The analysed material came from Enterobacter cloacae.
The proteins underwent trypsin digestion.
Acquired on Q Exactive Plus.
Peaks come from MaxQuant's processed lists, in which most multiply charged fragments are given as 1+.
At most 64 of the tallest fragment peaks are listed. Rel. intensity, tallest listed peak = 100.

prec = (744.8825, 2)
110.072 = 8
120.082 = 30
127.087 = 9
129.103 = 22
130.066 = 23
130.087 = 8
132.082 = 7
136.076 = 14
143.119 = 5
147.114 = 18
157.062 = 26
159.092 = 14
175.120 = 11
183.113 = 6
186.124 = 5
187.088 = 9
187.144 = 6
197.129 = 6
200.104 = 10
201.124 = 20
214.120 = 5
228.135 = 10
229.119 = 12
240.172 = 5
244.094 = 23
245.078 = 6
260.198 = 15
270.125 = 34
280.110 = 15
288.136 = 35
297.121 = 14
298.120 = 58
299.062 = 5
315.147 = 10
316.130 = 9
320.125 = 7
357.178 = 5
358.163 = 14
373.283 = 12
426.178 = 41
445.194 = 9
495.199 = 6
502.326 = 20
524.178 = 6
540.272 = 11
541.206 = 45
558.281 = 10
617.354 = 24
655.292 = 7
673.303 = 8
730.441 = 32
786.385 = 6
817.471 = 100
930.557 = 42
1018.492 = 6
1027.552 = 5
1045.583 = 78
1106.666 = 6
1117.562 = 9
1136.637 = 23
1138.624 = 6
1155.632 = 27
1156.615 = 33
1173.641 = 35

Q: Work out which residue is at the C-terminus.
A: That is lysine (K).

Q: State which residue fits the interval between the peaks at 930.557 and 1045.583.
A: Measured gap 115.026 versus residue mass 115.027: a match to aspartate (D).

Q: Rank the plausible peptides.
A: EWQDLSLDELLK
Posterior probability: 0.85
Lower-ranked matches: EWQDLSIDELLK (confidence 0.15)
Leucine and isoleucine cannot be told apart here.

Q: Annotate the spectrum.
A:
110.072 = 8 unknown
120.082 = 30 unknown
127.087 = 9 unknown
129.103 = 22 y1-H2O
130.066 = 23 unknown
130.087 = 8 y1-NH3
132.082 = 7 unknown
136.076 = 14 unknown
143.119 = 5 unknown
147.114 = 18 y1
157.062 = 26 unknown
159.092 = 14 imm. W
175.120 = 11 unknown
183.113 = 6 int LS-H2O
186.124 = 5 unknown
187.088 = 9 unknown
187.144 = 6 unknown
197.129 = 6 unknown
200.104 = 10 unknown
201.124 = 20 int LS
214.120 = 5 unknown
228.135 = 10 unknown
229.119 = 12 int DL
240.172 = 5 unknown
244.094 = 23 int QD
245.078 = 6 int DE
260.198 = 15 y2
270.125 = 34 unknown
280.110 = 15 unknown
288.136 = 35 a2
297.121 = 14 unknown
298.120 = 58 b2-H2O
299.062 = 5 unknown
315.147 = 10 int WQ
316.130 = 9 b2
320.125 = 7 unknown
357.178 = 5 int QDL
358.163 = 14 int LDE
373.283 = 12 y3
426.178 = 41 b3-H2O
445.194 = 9 int SLDE
495.199 = 6 unknown
502.326 = 20 y4
524.178 = 6 unknown
540.272 = 11 unknown
541.206 = 45 b4-H2O
558.281 = 10 unknown
617.354 = 24 y5
655.292 = 7 unknown
673.303 = 8 unknown
730.441 = 32 y6
786.385 = 6 unknown
817.471 = 100 y7
930.557 = 42 y8
1018.492 = 6 unknown
1027.552 = 5 unknown
1045.583 = 78 y9
1106.666 = 6 unknown
1117.562 = 9 unknown
1136.637 = 23 unknown
1138.624 = 6 unknown
1155.632 = 27 y10-H2O
1156.615 = 33 y10-NH3
1173.641 = 35 y10

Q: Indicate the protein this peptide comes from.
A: Glutamyl-Q tRNA(Asp) synthetase (gluQ, A0ABD0BS59), residues 261 to 272 (other genes whose proteins hold it: 1).

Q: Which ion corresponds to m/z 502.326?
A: What appears at m/z 502.326 is y4, namely the last 4 residues (ELLK), charge 1+.

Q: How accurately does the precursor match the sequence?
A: m/z calculated: 744.8827. Resulting error: -0.2 ppm.